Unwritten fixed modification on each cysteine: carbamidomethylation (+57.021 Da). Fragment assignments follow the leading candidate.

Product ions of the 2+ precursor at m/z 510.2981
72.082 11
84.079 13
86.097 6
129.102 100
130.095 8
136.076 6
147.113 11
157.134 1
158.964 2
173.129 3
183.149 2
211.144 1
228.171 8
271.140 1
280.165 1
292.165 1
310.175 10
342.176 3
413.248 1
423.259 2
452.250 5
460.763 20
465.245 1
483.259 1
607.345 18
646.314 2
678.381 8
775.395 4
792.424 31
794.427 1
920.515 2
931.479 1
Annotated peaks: [(147.113, "y1 +K"), (310.175, "y2 +Y"), (423.259, "y3 +L"), (607.345, "y5 +PS"), (678.381, "y6 +A"), (792.424, "y7 +N"), (920.515, "y8 +K"), (460.763, "y8^2"), (228.171, "b2 +VK"), (413.248, "b4 +NA"), (129.102, "y1-18"), (292.165, "y2-18"), (775.395, "y7-17"), (452.250, "y8-17^2"), (211.144, "b2-17"), (72.082, "V immonium"), (86.097, "L/I immonium"), (136.076, "Y immonium")]
Peptide: VKNAPSLYK
Reliability: 99%
PTMs: none
Chemical formula: C47H78N12O13
Calculated mass: 1018.5811 Da
Matched intensity: 86%
Bonds covered: 7 of 8
Order not shown by the fragments: P5-S6

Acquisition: The sample was obtained from Xenopus laevis. Cleaved with trypsin. Mass spectrometer: Q Exactive.